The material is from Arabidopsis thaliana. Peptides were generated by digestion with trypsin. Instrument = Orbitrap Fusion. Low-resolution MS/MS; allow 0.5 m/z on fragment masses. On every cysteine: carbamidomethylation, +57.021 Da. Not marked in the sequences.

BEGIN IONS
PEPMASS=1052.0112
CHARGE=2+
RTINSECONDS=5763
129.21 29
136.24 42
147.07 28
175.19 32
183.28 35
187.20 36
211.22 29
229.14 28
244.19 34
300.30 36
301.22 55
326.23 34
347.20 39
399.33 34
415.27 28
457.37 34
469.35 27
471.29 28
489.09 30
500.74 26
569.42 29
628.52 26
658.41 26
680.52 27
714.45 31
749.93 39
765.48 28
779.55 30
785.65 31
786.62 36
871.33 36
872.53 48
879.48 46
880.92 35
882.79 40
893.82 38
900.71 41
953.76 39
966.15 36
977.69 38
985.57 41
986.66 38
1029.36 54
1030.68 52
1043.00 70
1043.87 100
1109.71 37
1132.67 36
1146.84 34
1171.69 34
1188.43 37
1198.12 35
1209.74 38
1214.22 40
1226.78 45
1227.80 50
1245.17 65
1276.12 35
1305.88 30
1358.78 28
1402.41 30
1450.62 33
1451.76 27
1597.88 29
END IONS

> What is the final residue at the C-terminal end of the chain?
Lysine, written K.

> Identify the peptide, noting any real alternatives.
QMSCPAMAQLLSNTLYFK
P(correct): 0.98

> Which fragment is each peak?
129.21 is y1-H2O | 136.24 is Y immonium | 147.07 is y1 | 347.20 is b3 | 457.37 is y3 | 658.41 is b6-NH3 | 785.65 is y6 | 872.53 is y7 | 985.57 is y8 | 1043.00 is prec-H2O(2+) | 1043.87 is prec-NH3(2+) | 1226.78 is y10

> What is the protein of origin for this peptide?
Proteasome subunit beta type-1 (PBF1, P42742), residues 88 to 105.

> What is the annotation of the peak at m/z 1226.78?
m/z 1226.78 is identified as y10, representing the last 10 residues (QLLSNTLYFK), charge 1+.

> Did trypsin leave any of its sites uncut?
No missed cleavages.